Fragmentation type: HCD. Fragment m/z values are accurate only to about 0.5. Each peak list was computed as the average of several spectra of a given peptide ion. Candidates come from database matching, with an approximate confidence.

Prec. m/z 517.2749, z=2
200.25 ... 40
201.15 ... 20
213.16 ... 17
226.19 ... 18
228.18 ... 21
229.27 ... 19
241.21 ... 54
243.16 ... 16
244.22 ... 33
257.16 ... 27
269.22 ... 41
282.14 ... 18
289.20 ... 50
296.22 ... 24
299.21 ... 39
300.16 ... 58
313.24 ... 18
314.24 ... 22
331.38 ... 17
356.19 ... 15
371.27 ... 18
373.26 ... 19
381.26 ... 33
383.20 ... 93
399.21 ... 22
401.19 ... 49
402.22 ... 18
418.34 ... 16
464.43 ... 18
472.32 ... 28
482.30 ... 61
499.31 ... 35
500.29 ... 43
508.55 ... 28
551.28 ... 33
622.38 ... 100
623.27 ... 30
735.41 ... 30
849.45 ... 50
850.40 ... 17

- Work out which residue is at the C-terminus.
  R (arginine).

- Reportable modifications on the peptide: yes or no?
  None to report.

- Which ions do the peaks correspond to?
  289.20: y2 +NR; 551.28: y4 +FD; 622.38: y5 +A; 735.41: y6 +I; 849.45: y7 +N; 299.21: b3 +ALN; 282.14: b3-17; 508.55: precursor-18^2; 623.27: y5+i; 850.40: y7+i

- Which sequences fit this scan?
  {"ALNIAFDNR": "99%"}

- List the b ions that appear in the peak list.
  b3.